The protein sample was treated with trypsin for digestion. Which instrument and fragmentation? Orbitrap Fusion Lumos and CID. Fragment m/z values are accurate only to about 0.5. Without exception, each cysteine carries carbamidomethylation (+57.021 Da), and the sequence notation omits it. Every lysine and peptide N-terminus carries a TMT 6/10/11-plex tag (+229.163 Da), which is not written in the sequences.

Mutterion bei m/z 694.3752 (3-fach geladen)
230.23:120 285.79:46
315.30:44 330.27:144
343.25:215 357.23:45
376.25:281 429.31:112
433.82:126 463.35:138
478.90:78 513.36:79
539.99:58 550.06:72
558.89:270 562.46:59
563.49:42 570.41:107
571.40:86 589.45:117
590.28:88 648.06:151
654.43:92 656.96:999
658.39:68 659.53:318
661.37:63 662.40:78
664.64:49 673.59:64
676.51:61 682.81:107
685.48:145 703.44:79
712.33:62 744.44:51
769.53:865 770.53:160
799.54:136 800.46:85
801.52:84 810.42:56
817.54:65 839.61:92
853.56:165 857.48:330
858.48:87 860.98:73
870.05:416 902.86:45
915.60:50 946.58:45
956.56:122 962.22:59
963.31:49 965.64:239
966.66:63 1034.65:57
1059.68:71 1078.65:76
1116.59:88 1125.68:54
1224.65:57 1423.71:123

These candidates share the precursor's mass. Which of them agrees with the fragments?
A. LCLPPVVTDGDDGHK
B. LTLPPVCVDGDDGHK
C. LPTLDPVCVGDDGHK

C

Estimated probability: 0.99
Peak assignments: [(376.25, "y1"), (570.41, "y3"), (285.79, "y3++"), (685.48, "y4"), (800.46, "y5"), (857.48, "y6"), (429.31, "y6++"), (956.56, "y7"), (478.90, "y7++"), (1116.59, "y8"), (558.89, "y8++"), (656.96, "y10++"), (870.05, "y14++"), (343.25, "b1"), (654.43, "b4"), (769.53, "b5"), (433.82, "b6++"), (965.64, "b7"), (1125.68, "b8"), (1224.65, "b9"), (853.56, "b14++"), (648.06, "y10-H2O++"), (860.98, "y14-H2O++"), (315.30, "a1"), (770.53, "b5 13C"), (858.48, "y6 13C"), (966.66, "b7 13C")]